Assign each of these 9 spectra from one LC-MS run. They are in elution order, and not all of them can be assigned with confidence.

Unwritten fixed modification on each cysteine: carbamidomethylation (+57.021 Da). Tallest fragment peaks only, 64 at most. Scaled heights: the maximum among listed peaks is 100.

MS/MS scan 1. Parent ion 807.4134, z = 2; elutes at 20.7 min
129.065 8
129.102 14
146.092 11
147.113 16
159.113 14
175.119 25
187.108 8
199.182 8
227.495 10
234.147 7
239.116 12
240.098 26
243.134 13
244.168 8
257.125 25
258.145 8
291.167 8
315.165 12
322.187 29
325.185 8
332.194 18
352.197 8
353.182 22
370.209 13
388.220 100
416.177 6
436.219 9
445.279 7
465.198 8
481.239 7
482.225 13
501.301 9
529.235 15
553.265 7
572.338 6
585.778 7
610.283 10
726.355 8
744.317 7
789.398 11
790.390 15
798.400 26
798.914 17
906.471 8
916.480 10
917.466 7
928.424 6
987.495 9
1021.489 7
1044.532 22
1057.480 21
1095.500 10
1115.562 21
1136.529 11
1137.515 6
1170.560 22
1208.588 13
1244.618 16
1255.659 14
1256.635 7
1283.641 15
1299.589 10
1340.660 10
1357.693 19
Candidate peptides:
- QQLEAGASQEALPGSK (prob. 99%)
Assignments: y1 (147.113) | y2 (234.147) | y3 (291.167) | y4 (388.220) | y5 (501.301) | y6 (572.338) | y9 (916.480) | y10 (987.495) | y11 (1044.532) | y12 (1115.562) | y13 (1244.618) | y14 (1357.693) | b2 (257.125) | b3 (370.209) | y1-H2O (129.102) | y14-NH3 (1340.660) | b2-H2O (239.116) | b2-NH3 (240.098) | b3-H2O (352.197) | b3-NH3 (353.182) | b4-H2O (481.239) | b4-NH3 (482.225) | b5-NH3 (553.265) | b6-NH3 (610.283) | b11-H2O (1095.500) | b12-H2O (1208.588) | precursor-H2O 2+ (798.400) | AG internal (129.065) | LE internal (243.134) | ASQE internal (416.177)

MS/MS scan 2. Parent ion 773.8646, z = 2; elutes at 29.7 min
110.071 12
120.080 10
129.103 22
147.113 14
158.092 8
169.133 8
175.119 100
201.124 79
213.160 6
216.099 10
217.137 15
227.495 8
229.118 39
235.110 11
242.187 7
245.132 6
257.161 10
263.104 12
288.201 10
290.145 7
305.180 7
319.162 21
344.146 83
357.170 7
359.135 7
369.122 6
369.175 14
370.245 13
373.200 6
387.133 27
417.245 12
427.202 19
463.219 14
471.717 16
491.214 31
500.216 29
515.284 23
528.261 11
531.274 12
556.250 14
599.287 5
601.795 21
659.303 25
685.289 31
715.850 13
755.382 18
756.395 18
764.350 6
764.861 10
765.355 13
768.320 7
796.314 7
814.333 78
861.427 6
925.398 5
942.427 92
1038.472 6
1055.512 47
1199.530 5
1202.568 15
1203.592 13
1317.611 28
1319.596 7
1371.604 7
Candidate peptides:
- DIDFLKEEEHDR selected as M+1 (prob. 99%)
Assignments: y1 (175.119) | y2 (290.145) | y3 (427.202) | y4 (556.250) | y5 (685.289) | y6 (814.333) | y7 (942.427) | y7 2+ (471.717) | y8 (1055.512) | y8 2+ (528.261) | y9 (1202.568) | y9 2+ (601.795) | y10 (1317.611) | y10 2+ (659.303) | y11 2+ (715.850) | b2 (229.118) | b3 (344.146) | b4 (491.214) | b7 (861.427) | b11 (1371.604) | y1-NH3 (158.092) | y6-H2O (796.314) | y7-NH3 (925.398) | a2 (201.124) | a4 (463.219) | precursor-H2O 2+ (764.350) | DF-CO internal (235.110) | LK internal (242.187) | DF internal (263.104) | imm(H) (110.071) | imm(F) (120.080)

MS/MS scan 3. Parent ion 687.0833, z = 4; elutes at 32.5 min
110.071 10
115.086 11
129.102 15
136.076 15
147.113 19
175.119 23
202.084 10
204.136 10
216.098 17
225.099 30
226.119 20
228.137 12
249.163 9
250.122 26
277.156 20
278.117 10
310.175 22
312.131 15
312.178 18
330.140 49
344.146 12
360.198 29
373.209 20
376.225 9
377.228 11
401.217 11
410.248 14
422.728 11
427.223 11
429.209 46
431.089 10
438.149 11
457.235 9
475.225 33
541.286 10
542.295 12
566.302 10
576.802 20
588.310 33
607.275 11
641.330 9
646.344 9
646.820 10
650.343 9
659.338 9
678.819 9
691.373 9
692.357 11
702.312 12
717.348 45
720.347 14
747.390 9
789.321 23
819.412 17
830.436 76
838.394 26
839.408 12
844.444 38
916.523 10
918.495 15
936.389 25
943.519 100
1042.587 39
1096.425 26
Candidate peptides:
- SHIDIIHGHAAFTCDPQPTVEVN[Deamidated]GK selected as M+1 (prob. 75%)
Assignments: y1 (147.113) | y2 (204.136) | y6 (646.344) | y7 (747.390) | y8 (844.444) | y8 2+ (422.728) | b2 (225.099) | b5 (566.302) | b10 2+ (541.286) | b11 2+ (576.802) | b12 2+ (650.343) | b15 2+ (838.394) | y1-H2O (129.102) | b12-H2O 2+ (641.330) | imm(H) (110.071)

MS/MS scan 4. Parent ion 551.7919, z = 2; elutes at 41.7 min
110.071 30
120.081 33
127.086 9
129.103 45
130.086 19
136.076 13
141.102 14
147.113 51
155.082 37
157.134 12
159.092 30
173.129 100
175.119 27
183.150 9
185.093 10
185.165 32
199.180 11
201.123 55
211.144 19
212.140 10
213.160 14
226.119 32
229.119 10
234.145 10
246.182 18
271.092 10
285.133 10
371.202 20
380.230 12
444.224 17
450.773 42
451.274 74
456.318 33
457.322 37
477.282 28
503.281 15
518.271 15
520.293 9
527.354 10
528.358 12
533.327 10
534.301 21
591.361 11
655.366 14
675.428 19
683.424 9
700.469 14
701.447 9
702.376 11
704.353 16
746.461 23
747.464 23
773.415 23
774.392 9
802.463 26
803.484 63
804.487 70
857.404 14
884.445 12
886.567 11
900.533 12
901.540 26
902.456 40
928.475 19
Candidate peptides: unidentified

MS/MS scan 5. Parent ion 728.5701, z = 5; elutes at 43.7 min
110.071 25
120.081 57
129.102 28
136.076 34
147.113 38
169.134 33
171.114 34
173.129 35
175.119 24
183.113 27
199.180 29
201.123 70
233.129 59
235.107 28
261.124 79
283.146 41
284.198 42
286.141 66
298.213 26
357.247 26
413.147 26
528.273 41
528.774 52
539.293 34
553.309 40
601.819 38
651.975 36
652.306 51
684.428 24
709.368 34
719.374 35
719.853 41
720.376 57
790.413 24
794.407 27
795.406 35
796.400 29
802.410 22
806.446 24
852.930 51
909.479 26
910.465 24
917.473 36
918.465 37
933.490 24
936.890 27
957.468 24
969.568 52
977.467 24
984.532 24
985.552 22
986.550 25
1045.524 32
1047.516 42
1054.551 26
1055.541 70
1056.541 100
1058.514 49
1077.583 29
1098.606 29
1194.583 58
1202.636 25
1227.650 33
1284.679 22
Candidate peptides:
- GAQPVQDVQLHVFDANTLTWSQPETHGKPPSPR selected as M+1 (prob. 80%)
- GAQPVQDVQLHVFDAN[Deamidated]TLTWSQPETHGKPPSPR (prob. 5%)
The extra dalton could be deamidation or an isotope peak.
Assignments for the leading candidate: y1 (175.119) | y5 (553.309) | y11 (1202.636) | y11 2+ (601.819) | y13 2+ (709.368) | y14 2+ (802.410) | y15 2+ (852.930) | y16 2+ (909.479) | b8 (795.406) | b15-H2O 2+ (794.407) | imm(H) (110.071) | imm(F) (120.081)

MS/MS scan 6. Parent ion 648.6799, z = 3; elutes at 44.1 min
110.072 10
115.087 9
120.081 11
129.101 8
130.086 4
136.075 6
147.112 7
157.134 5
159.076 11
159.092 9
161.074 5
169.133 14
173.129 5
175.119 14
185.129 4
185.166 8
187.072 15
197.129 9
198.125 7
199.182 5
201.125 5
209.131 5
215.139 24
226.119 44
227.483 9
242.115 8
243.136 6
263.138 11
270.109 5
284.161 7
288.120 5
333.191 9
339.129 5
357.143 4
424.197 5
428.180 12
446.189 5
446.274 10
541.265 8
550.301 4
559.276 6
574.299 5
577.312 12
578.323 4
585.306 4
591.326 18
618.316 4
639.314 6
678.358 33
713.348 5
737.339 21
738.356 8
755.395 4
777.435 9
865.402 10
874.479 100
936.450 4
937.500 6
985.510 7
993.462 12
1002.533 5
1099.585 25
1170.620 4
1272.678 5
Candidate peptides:
- DATSALLTAPQPVSPGVYR selected as M+1 (prob. 99%)
Assignments: y1 (175.119) | y5 (591.326) | y6 (678.358) | y7 (777.435) | y8 (874.479) | y9 (1002.533) | y10 (1099.585) | y10 2+ (550.301) | y11 (1170.620) | b2 (187.072) | b3 (288.120) | b5 (446.189) | b6 (559.276) | y5-NH3 (574.299) | y9-NH3 (985.510) | y11-NH3 2+ (577.312) | b3-H2O (270.109) | b4-H2O (357.143) | b5-H2O (428.180) | b6-H2O (541.265) | b8-H2O (755.395) | a2 (159.076) | AL-CO internal (157.134) | PV-CO internal (169.133) | AL internal (185.129) | PV internal (197.129) | PQ-CO internal (198.125) | LT internal (215.139) | PQ internal (226.119) | SPG internal (242.115) | VY internal (263.138) | PVS internal (284.161) | imm(Y) (136.075)

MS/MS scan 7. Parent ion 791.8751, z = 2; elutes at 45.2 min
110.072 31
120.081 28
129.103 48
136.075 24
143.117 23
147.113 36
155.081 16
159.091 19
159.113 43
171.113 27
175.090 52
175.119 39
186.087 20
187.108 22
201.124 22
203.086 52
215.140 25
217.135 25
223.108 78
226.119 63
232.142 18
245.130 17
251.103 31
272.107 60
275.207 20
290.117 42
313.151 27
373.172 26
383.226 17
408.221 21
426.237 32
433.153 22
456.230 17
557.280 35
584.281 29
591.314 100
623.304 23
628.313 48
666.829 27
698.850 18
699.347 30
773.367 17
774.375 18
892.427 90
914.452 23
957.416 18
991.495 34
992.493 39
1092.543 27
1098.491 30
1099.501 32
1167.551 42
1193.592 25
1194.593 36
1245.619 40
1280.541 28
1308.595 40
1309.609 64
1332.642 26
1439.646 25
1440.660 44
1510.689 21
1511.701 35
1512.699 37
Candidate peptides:
- SYSPYDMLESIKK, carrying a sodium ion in place of a proton (+21.982 Da) at an undetermined site (prob. 40%)
Assignments: y1 (147.113) | y2 (275.207) | y10 (1245.619) | y11 (1332.642) | y11 2+ (666.829) | b2 (251.103) | y1-H2O (129.103) | a2 (223.108) | imm(Y) (136.075)

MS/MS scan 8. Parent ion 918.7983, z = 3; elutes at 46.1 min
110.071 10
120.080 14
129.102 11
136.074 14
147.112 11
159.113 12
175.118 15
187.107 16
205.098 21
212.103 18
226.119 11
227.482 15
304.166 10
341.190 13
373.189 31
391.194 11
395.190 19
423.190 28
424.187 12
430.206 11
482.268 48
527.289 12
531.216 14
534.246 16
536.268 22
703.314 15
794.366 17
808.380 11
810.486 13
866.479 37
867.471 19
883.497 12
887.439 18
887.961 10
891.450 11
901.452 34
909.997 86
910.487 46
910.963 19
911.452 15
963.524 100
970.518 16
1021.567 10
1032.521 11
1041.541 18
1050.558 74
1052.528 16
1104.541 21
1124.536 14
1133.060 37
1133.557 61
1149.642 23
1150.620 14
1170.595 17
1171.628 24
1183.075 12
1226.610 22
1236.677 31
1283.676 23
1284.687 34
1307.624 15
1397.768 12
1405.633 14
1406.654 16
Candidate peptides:
- FGVSVGPEGQAPEAGLSVSPPELSVGHK plus a sodium ion in place of a proton (+21.982 Da), site not determined (prob. 90%)
Assignments: y1 (147.112) | y3 (341.190) | y5 (527.289) | y8 (866.479) | y9 (963.524) | y9 2+ (482.268) | y10 (1050.558) | y11 (1149.642) | y12 (1236.677) | y22 2+ (1104.541) | y23 2+ (1133.060) | b2 (205.098) | b3 (304.166) | b4 (391.194) | b15 (1405.633) | y1-H2O (129.102) | y23-NH3 2+ (1124.536) | b4-H2O (373.189) | imm(H) (110.071) | imm(F) (120.080) | y23 2+ 13C (1133.557)

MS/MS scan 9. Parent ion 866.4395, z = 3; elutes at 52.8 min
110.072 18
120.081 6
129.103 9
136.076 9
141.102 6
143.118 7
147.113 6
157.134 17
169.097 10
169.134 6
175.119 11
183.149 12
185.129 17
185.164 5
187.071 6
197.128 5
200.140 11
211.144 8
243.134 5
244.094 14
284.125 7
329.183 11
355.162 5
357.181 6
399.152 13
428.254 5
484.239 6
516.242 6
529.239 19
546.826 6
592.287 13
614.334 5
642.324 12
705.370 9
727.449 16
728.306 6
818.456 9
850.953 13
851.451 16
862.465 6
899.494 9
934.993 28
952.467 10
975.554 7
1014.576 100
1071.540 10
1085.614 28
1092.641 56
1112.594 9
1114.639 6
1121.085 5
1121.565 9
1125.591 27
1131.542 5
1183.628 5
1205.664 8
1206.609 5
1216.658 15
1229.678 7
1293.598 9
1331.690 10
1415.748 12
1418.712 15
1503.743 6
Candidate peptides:
- GEGIVN[Deamidated]GTPEQVWDCVKPLAGTLR (prob. 85%)
Assignments: y1 (175.119) | y7 (727.449) | y10 (1114.639) | y11 (1229.678) | y12 (1415.748) | y16 2+ (934.993) | y19 2+ (1071.540) | y20 2+ (1121.085) | b2 (187.071) | b3 (244.094) | b4 (357.181) | a4 (329.183)

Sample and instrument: The sample under study is from Bos taurus. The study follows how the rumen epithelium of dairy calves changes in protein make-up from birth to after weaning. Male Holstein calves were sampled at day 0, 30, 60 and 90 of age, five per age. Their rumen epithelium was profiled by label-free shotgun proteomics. Experimental condition: strain: Holstein; material: rumen epithelium. The proteins were cleaved with trypsin. The fragmentation method was HCD, and the measurements were made on Q Exactive HF.